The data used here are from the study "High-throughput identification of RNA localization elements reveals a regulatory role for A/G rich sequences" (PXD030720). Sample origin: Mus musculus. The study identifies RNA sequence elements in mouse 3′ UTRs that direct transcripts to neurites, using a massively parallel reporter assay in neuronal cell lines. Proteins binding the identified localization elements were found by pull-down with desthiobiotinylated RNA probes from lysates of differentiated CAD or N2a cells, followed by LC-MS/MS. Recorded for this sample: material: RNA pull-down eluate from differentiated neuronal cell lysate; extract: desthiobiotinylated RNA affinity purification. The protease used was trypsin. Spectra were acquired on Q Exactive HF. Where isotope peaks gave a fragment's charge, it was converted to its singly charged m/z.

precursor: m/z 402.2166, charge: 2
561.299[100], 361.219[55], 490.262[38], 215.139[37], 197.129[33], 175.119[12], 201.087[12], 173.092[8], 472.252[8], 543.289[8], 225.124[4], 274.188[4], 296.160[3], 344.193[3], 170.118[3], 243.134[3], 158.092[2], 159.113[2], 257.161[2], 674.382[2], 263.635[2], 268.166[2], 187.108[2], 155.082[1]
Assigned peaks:
175.12	y1
274.19	y2
361.22	y3
490.26	y4
561.30	y5
674.38	y6
243.13	b2
158.09	y1-NH3
257.16	y2-NH3
344.19	y3-NH3
472.25	y4-H2O
543.29	y5-H2O
225.12	b2-H2O
296.16	b3-H2O
215.14	a2
159.11	internal SV-CO
173.09	internal AE-CO
187.11	internal SV
201.09	internal AE
Peptide: EIAESVR
P(correct): 50%
Not ruled out: ELAESVR [50%]
I/L variants: identical fragment masses.
Precursor neutral mass: 802.419 Da